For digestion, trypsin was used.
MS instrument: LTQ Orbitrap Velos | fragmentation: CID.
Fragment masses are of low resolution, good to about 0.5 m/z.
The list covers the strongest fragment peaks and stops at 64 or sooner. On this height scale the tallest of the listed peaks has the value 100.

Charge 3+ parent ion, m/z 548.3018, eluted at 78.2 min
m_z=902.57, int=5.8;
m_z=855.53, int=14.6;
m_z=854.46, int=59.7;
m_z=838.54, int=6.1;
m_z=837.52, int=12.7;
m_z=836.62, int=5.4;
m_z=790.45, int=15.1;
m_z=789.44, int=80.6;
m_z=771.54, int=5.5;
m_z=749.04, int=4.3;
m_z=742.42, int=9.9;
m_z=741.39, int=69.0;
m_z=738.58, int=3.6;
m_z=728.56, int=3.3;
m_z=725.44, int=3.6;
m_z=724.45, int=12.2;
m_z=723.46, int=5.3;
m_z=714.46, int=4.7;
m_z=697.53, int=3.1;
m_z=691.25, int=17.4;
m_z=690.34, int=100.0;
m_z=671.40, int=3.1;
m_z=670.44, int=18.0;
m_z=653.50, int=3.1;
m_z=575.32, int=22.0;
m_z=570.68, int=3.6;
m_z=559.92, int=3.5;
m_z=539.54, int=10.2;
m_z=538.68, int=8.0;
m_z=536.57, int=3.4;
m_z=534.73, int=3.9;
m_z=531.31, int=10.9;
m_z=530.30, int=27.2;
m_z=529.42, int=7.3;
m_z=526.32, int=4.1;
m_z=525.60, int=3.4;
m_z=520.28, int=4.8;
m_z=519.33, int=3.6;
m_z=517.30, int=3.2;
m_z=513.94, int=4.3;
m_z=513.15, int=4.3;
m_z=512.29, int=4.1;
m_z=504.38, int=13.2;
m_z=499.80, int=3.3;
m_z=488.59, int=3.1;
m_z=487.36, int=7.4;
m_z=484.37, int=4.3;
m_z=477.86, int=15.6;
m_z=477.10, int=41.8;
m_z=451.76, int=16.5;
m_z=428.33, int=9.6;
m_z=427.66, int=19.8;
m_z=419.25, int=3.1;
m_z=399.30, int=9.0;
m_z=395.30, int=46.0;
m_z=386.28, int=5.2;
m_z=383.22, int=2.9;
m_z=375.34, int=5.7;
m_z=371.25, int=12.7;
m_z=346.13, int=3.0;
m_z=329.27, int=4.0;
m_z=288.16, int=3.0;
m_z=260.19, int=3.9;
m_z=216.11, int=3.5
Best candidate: TNLVLEAIVDAEDLK, firm
Modified residues: none | Calculated mass: 1641.8825 Da | Mass error: +0.6 ppm | Bonds covered: 12 of 14 | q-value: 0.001 | Precursor neutral mass: 1641.884 Da
Ion assignments:
260.19,y2
375.34,y3
504.38,y4
575.32,y5
690.34,y6
789.44,y7
395.30,y7(2+)
902.57,y8
451.76,y8(2+)
714.46,y13(2+)
216.11,b2
329.27,b3
428.33,b4
670.44,b6
741.39,b7
371.25,b7(2+)
854.46,b8
427.66,b8(2+)
477.10,b9(2+)
749.04,b14(2+)
723.46,b7-H2O
724.45,b7-NH3
837.52,b8-NH3
671.40,b6+i
691.25,y6+i
725.44,b7-NH3+i
742.42,b7+i
790.45,y7+i
838.54,b8-NH3+i
855.53,b8+i